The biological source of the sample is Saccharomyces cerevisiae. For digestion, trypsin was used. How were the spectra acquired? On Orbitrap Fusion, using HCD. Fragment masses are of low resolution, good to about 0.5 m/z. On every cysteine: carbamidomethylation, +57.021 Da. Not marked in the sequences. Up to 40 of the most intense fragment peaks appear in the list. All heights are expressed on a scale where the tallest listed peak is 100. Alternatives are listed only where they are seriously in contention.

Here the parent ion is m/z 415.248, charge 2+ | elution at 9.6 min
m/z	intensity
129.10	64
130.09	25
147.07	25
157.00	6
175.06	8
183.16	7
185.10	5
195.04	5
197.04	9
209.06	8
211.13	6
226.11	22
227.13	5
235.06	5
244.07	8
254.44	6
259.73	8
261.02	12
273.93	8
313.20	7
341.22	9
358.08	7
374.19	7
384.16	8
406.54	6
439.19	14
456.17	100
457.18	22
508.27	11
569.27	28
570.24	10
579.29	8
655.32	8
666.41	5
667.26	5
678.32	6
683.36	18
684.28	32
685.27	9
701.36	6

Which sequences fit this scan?
RAIDLNK (confidence 95%)

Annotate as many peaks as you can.
m/z 129.10: a1
m/z 147.07: y1
m/z 211.13: b2-NH3
m/z 244.07: y2-NH3
m/z 261.02: y2
m/z 313.20: a3
m/z 341.22: b3
m/z 374.19: y3
m/z 439.19: b4-NH3
m/z 456.17: b4
m/z 457.18: b4 M+1
m/z 569.27: b5
m/z 570.24: b5 M+1
m/z 666.41: b6-NH3
m/z 683.36: b6

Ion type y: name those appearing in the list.
y1, y2 and y3.

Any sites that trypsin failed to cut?
The peptide has 1, after R1.

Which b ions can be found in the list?
b3, b4, b5 and b6.